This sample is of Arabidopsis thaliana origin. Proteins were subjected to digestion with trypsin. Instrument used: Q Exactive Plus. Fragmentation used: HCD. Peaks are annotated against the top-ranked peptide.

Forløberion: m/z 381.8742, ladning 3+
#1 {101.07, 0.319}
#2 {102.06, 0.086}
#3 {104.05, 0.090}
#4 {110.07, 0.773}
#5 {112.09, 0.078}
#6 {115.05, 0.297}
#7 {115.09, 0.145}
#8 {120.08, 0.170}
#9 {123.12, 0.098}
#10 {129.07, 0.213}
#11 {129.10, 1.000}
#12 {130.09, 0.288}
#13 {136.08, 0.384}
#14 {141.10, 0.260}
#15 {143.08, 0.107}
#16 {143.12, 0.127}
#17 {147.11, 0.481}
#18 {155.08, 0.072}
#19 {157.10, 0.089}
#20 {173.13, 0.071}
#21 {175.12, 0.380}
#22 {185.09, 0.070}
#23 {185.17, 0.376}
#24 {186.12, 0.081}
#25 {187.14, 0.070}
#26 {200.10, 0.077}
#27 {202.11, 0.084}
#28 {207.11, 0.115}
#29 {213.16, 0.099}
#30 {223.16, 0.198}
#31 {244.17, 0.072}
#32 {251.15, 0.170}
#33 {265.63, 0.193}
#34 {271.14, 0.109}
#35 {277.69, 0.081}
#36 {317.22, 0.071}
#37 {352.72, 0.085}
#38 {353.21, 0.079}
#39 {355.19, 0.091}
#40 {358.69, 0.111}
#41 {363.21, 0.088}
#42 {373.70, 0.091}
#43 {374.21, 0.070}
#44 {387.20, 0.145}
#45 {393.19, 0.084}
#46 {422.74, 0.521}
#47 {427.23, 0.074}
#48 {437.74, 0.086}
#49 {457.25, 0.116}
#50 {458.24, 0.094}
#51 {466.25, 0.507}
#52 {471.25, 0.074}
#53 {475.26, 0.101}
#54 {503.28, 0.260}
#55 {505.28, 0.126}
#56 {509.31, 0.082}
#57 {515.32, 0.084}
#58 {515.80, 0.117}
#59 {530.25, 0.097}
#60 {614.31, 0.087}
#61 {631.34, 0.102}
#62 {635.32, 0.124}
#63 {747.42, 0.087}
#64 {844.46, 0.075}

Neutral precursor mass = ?
First m/z − 1.00728, then × 3: 1142.601 Da.

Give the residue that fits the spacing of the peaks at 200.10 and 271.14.
With a residue mass of 71.04, alanine (A) matches the gap of 71.04.

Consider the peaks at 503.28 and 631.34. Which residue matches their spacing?
The observed gap, 128.06, agrees with the residue mass of glutamine (Q), 128.06.

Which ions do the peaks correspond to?
  147.11 y1 +K
  317.22 y3 +GL
  503.28 y5 +GE
  631.34 y6 +Q
  129.07 b2 +GA
  200.10 b3 +A
  271.14 b4 +A
  129.10 y1-H2O
  130.09 y1-NH3
  614.31 y6-NH3
  101.07 a2
  102.06 E immonium

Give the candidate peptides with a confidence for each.
GAAAK[+114.0429]QGEGLK (0.99)

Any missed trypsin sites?
None.